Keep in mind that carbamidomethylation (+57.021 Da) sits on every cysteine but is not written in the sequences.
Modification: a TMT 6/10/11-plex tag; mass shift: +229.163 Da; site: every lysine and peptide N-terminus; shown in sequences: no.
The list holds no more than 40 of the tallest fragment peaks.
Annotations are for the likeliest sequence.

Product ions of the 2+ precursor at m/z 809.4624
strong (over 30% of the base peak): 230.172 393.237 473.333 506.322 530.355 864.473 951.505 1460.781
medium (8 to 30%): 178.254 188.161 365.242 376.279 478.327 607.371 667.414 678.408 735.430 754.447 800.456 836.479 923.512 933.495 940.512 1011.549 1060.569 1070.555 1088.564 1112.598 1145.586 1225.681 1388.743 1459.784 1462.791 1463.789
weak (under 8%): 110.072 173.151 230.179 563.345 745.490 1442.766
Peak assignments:
whole tag 230.172
y3 530.355
b1 393.237
y2 473.333
b6 864.473
b2 506.322
b7 951.505
b3 607.371
a1 365.242
y4 667.414
y5 754.447
y9 1112.598
b8 1088.564
b4 678.408
y10 1225.681
b5 735.430
y1 376.279
y8 1011.549
y7 940.512
a8 1060.569
a6 836.479
b9 1145.586
a7 923.512
precursor-H2O^2 800.456
a2 478.327
b8-H2O 1070.555
b7-H2O 933.495
H immonium 110.072
Hits:
1. YLTAGESHGPK - 99%
Modifications: only the fixed ones; Matched intensity: 82%; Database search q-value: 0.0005; Species: Desulfitobacterium hafniense; Order taken from the database: none

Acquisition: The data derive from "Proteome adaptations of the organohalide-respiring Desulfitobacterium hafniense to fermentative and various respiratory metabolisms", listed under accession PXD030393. The analysed material came from Desulfitobacterium hafniense DCB-2. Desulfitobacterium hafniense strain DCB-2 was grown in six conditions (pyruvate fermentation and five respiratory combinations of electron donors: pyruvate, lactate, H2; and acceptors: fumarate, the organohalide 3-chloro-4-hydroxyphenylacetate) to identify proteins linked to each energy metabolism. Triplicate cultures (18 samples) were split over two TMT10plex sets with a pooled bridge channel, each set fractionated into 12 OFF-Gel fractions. The sample: strain: DCB-2; material: cells; extract: OFF-Gel peptide fraction; fraction: 09. Proteolysis: trypsin. Instrument and fragmentation method: Orbitrap Fusion Lumos, HCD.